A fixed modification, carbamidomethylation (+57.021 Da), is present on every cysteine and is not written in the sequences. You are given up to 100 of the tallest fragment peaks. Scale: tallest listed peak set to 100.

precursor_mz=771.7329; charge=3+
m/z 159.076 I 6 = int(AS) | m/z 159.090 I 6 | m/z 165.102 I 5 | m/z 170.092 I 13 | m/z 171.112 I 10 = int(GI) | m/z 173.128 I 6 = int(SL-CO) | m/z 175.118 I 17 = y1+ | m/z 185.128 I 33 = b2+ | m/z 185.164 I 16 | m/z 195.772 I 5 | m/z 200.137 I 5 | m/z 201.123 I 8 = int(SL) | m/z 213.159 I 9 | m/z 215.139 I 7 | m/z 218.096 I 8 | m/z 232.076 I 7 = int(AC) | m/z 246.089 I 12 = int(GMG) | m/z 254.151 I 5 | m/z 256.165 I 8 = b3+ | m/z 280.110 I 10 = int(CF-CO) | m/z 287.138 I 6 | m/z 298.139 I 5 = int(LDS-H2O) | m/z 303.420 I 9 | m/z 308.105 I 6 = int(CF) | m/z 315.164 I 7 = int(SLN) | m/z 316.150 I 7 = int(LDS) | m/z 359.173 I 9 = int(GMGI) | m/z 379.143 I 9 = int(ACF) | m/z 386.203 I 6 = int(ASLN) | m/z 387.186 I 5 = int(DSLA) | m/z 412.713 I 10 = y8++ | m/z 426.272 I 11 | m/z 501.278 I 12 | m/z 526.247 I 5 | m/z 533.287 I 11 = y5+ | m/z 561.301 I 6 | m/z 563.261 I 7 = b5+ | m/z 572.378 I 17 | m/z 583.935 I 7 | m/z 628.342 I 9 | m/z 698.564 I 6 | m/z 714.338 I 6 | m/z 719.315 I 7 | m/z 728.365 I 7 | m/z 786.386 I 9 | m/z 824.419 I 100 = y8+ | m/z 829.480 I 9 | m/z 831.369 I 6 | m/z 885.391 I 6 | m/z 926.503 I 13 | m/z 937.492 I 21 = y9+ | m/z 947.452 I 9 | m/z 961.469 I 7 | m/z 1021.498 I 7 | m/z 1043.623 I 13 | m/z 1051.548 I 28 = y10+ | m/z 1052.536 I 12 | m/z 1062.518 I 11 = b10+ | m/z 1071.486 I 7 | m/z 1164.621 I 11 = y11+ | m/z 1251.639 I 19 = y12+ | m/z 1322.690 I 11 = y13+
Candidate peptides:
1) LAACFLDSLASLNLPGHGMGIR: secure
Modifications: only the fixed ones
Calculated monoisotopic mass: 2312.1769 Da
Mass error: -0.0 ppm
Intensity explained: 58%
Cleavages seen: 11 of 21
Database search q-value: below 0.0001
Protein's organism: Bacillus atrophaeus
Precursor neutral mass: 2312.177 Da
Order not fixed by the main ion series: L1-A2, C4-F5, L6-L9, P15-H17, G18-I21

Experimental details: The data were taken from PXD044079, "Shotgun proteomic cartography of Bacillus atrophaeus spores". Organism: Bacillus atrophaeus ATCC 9372. Experimental condition: strain: ATCC 9372; material: spores; extract: SDS-PAGE single band, trypsin digest. Digestion: trypsin. Instrument of acquisition: Q Exactive HF.